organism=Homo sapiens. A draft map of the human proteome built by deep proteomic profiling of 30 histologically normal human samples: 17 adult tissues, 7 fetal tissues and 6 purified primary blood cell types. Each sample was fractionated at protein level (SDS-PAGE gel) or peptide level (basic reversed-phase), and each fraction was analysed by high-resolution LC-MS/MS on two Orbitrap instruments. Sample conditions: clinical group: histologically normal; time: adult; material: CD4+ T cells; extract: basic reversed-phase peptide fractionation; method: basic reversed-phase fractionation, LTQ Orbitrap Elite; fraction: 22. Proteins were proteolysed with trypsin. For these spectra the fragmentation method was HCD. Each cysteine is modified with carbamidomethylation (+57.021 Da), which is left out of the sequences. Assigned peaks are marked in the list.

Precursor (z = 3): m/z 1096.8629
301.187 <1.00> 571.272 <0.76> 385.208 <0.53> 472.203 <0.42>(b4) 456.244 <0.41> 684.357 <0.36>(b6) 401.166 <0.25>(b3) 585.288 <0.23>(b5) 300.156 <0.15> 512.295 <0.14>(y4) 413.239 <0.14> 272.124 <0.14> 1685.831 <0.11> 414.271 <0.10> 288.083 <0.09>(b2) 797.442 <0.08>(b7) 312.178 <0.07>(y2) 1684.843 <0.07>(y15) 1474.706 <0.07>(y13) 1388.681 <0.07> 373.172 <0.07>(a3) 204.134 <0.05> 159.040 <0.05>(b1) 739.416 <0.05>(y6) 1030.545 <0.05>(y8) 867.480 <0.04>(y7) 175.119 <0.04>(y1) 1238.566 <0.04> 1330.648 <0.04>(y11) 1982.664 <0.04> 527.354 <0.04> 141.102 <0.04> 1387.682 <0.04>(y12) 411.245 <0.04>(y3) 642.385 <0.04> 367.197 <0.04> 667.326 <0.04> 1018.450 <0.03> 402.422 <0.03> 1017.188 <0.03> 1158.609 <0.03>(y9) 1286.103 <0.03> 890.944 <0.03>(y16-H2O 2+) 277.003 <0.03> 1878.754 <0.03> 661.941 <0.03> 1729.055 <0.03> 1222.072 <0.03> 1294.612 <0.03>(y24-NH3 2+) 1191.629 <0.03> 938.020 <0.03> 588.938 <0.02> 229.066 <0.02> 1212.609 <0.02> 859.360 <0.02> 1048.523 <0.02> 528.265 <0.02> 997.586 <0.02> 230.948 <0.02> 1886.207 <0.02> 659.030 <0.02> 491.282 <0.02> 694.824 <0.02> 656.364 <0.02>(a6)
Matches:
1. [+43.0058]-DEIALVLFGTDGTDNPLSGGDQYQNITVHR | 0.99
Precursor error: -0.8 ppm
Share of listed intensity explained: 35%
Cleavages seen: 19 of 29